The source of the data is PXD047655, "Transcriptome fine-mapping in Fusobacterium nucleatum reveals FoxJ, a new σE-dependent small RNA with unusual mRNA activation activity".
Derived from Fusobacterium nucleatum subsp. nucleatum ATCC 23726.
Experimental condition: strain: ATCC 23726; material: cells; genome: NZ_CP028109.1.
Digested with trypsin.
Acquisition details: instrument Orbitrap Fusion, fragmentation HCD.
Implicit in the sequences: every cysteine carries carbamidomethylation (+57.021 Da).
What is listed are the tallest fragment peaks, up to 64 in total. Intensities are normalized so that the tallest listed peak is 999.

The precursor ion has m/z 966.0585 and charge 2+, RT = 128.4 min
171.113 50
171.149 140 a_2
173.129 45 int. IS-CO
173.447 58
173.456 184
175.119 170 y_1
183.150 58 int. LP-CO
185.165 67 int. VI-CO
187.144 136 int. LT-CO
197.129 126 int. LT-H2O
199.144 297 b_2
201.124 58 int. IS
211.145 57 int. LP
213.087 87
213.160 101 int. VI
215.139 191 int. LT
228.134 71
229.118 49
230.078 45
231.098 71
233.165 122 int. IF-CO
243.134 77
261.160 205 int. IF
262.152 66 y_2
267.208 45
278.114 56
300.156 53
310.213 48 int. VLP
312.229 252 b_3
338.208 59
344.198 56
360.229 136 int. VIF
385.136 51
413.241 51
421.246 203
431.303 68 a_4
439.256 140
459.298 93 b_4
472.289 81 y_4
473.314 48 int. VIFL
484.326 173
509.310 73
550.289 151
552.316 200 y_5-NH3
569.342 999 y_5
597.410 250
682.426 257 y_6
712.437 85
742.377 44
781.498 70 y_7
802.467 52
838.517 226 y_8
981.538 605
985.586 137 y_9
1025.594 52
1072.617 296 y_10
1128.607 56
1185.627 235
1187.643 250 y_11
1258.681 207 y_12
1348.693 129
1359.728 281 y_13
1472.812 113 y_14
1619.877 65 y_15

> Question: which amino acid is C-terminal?
Arginine (R)

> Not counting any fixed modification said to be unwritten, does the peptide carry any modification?
None.

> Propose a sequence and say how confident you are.
VVIFLTADSFGVLPPISR
Certainty: almost certain

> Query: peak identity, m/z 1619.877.
The annotation at m/z 1619.877 is y_15, which stands for the last 15 residues (FLTADSFGVLPPISR), charge 1+.

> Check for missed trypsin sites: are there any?
None present.

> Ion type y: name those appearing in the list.
y1, y2, y4, y5, y6, y7, y8, y9, y10, y11, y12, y13, y14 and y15.